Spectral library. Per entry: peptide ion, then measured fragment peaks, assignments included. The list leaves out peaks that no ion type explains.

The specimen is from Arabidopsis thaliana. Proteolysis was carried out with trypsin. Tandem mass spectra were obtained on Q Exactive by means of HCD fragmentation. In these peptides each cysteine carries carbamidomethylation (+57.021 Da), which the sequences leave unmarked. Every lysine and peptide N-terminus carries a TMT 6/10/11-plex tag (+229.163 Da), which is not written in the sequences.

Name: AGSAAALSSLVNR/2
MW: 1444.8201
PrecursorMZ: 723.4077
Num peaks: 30
112.0863 81 imm. R-NH3
158.0920 82 y1-NH3
175.1181 345 y1
230.1691 999 whole tag
272.1336 117 y2-NH3
273.2120 171 a1
301.2069 184 b1
329.6889 132 y6-NH3²⁺
338.1801 93 y6²⁺
358.2292 79 b2
386.2278 95 y7-NH3²⁺
445.2587 100 b3
516.2942 98 b4
559.3336 52 a5
587.3290 189 b5
588.3397 70 y5
658.3690 322 b6
714.4105 114 prec-H2O²⁺
771.4434 193 b7
772.4341 66 b7 iso1
788.4520 64 y7
858.4885 103 b8
927.5078 113 b9-H2O
930.5229 84 y9
945.5193 94 b9
1001.5732 69 y10
1040.5884 87 b10-H2O
1088.5912 58 y11
1145.6166 179 y12
1271.6794 127 b12
Confidence: highly likely

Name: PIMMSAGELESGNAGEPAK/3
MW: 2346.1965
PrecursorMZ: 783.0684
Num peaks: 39
158.0923 28 int NA-CO
172.0711 40 int GN
186.0868 60 int NA
187.0708 105 int GE
230.1691 389 whole tag
243.1069 28 int GNA
243.1339 67 int EL
258.1080 40 int AGE
259.1040 53 int SGN
272.6851 180 y3²⁺
300.1559 29 int GEL
330.1414 48 int SGNA
376.2741 348 y1
440.3062 111 b2
447.3116 152 y2
543.3558 42 a3
544.3630 999 y3
571.3477 177 b3
655.3950 40 y4-H2O
673.4026 67 y4
702.3871 177 b4
712.4128 27 y5-H2O
730.4277 275 y5
761.4291 35 a5
771.4124 54 b5-H2O
789.4166 157 b5
801.4658 75 y6
832.4588 25 a6
842.4415 45 b6-H2O
860.4547 182 b6
915.5063 26 y7
917.4745 179 b7
972.5308 46 y8
1018.5239 88 a8
1046.5177 519 b8
1059.5681 27 y9
1141.5869 25 b9-H2O
1159.6003 110 b9
1288.6451 101 b10
Confidence: almost certain

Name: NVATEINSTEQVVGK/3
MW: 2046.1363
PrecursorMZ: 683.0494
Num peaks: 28
184.0715 59 int NS-H2O
200.1389 60 int IN-CO
202.0815 55 int NS
203.1021 39 int TE-CO
213.0856 58 int TE-H2O
228.1332 97 int IN
230.1691 425 whole tag
231.0966 123 int TE
240.0963 111 int EQ-H2O
258.1074 87 int EQ
344.2116 85 b1
376.2741 238 y1
415.2856 48 a2
433.2950 907 y2
443.2795 154 b2
514.3148 214 b3
532.3632 999 y3
597.3552 90 b4-H2O
615.3646 197 b4
716.4102 90 a5
726.3936 63 b5-H2O
744.4055 882 b5
829.4996 40 a6
857.4888 354 b6
971.5314 163 b7
972.5329 175 b7 iso1
1058.5662 59 b8
1059.5618 61 b8 iso1
Confidence: almost certain

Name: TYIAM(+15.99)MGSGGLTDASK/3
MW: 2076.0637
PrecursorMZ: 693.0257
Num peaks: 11
136.0749 362 imm. Y
230.1686 999 whole tag
376.2735 513 y1
463.3065 186 y2
494.2773 110 b2
534.3421 210 y3
607.3636 174 b3
649.3726 141 y4
678.3979 287 b4
750.4131 183 y5
825.4434 112 b5
Confidence: almost certain